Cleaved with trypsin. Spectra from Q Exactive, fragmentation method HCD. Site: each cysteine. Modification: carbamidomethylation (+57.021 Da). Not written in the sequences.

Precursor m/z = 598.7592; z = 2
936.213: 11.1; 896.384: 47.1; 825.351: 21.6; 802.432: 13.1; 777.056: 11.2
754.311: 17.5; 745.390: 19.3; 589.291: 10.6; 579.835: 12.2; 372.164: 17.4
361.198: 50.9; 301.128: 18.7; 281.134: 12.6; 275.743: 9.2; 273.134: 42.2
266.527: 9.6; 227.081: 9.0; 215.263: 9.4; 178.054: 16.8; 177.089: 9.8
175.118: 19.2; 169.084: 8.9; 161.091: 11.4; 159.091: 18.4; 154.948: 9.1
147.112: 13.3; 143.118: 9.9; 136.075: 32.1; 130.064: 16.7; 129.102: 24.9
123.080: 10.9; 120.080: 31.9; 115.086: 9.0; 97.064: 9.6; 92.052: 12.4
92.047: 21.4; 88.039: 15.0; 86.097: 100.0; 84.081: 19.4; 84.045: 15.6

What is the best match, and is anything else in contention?
NWAAYDDWR
Reliability: confident, 99%

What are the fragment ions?
88.039 is immonium D, 136.075 is immonium Y, 159.091 is immonium W, 175.118 is y1, 273.134 is a2, 301.128 is b2, 361.198 is y2, 372.164 is b3, 754.311 is y5, 825.351 is y6, 896.384 is y7

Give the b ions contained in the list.
b2 and b3.